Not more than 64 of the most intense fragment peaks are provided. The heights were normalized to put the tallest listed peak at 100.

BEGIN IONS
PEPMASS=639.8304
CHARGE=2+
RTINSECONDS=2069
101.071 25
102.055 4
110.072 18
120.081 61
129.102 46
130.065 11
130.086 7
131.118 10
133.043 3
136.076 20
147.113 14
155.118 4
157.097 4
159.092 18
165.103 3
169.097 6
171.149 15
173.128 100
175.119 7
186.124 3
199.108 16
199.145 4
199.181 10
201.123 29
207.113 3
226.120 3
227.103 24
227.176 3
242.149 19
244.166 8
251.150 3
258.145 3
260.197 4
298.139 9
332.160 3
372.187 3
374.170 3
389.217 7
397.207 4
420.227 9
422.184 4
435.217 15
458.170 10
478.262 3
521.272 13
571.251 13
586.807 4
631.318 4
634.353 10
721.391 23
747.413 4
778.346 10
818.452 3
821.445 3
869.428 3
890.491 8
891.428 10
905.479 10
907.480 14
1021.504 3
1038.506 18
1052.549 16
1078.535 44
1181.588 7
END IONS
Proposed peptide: TVGNWSLTC[+57.0215]LK
Estimated probability: 0.99
PTMs: carbamidomethylation on C9
Monoisotopic mass: 1277.6438 Da
Precursor mass error: +1.9 ppm
Taxon: Homo sapiens
Observed mass: 1277.646 Da
Peak labels: 129.102 -> y(1)-H2O+, 130.086 -> y(1)-NH3+, 133.043 -> imm. C(cam), 147.113 -> y(1)+, 159.092 -> imm. W, 173.128 -> a(2)+, 201.123 -> b(2)+, 258.145 -> b(3)+, 260.197 -> y(2)+, 372.187 -> b(4)+, 420.227 -> y(3)+, 521.272 -> y(4)+, 631.318 -> p-NH3++, 634.353 -> y(5)+, 721.391 -> y(6)+, 1021.504 -> y(8)+, 1078.535 -> y(9)+

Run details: Sample from Homo sapiens. Sample details: run type: fraction series; strain: MHCC97H; material: cells; health: hepatocellular carcinoma; method: Q Exactive, data-dependent LC-MS/MS; fraction: fraction 13. Fragmentation | HCD.